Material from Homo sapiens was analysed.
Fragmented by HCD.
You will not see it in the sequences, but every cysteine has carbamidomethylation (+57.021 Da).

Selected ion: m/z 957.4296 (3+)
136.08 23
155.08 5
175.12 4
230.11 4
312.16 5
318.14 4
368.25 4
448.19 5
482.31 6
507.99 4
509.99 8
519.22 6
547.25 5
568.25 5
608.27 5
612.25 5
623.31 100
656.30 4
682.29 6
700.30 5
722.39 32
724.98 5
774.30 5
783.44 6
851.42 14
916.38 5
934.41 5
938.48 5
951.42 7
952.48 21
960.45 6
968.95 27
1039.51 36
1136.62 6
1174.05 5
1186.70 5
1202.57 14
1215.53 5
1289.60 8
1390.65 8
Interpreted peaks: 175.12 (y1), 623.31 (y5), 312.16 (y5²⁺), 722.39 (y6), 851.42 (y7), 952.48 (y8), 1039.51 (y9), 1202.57 (y10), 1289.60 (y11), 1390.65 (y12), 968.95 (y17²⁺), 700.30 (b7), 934.41 (b9), 960.45 (y17-NH3²⁺), 448.19 (b5-H2O), 519.22 (b6-H2O), 682.29 (b7-H2O), 916.38 (b9-H2O), 951.42 (p-H2O³⁺), 155.08 (int(PG)), 230.11 (int(TQ)), 318.14 (int(PGY)), 136.08 (Y immonium)
Ranked matches:
1. ASYSGAYYAPGYTQTSYSTEVPSTYR | good, 90%
Precursor mass error: -1.7 ppm
Matched intensity: 80%
Bonds covered: 11 of 25
Protein's organism: Homo sapiens